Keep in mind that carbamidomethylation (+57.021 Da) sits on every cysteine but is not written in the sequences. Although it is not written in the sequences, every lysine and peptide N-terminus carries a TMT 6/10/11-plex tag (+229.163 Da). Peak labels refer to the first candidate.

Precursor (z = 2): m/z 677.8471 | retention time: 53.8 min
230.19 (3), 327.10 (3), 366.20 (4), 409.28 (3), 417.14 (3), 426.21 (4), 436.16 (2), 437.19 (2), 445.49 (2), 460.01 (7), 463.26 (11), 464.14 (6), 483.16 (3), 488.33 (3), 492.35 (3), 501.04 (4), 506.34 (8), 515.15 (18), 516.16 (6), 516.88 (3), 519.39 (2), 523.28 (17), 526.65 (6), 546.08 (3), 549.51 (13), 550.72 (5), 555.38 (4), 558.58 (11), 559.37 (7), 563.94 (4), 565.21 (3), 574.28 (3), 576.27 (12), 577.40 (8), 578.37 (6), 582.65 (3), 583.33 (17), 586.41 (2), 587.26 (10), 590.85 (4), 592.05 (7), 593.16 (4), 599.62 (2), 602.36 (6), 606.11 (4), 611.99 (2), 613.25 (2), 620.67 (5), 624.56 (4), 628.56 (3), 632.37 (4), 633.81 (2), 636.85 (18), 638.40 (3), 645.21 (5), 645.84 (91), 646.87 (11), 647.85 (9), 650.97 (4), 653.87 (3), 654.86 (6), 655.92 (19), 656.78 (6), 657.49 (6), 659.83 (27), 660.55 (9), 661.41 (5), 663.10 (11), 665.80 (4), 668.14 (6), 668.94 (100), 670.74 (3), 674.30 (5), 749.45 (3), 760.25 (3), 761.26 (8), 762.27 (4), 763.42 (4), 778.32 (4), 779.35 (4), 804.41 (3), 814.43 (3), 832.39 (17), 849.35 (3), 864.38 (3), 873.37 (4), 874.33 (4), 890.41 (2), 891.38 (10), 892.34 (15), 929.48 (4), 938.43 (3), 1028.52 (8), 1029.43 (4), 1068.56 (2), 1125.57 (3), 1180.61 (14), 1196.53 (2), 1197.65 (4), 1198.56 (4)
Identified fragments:
- y(4), 426.21
- b(3), 488.33
- y(5), 523.28
- y(6)-18, 576.27
- precursor-18^2, 668.94
- b(5), 674.30
- b(6), 761.26
- b(6) iso1, 762.27
- b(7)-18, 814.43
- b(7), 832.39
- b(8), 929.48
- y(11), 1068.56
- b(11), 1180.61
ID: GNSADSAPPPGR (very high)
Modified residues: only the fixed ones
Bonds covered: 7 of 11
Source protein: NLR family member X1 (Nlrx1, Q5FVQ8)
Residues: 52-63
Neutral mass: 1353.680 Da
Peptide ends: one end was not made by the enzyme
Order not shown by the fragments: N2-S3, A4-D5, P9-G11

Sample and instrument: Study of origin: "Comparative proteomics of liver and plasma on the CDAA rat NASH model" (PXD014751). The biological material was derived from Rattus norvegicus. Conditions of this sample: strain: Han Wistar (RjHan:WI); time: 12 weeks on diet; diet: CDAA and CSAA animals mixed in one TMT plex. The peptides result from digestion with trypsin. Peptides were fragmented with CID and the spectra were recorded on Orbitrap Fusion Lumos. Fragments were measured at unit resolution, so match them within 0.5 m/z.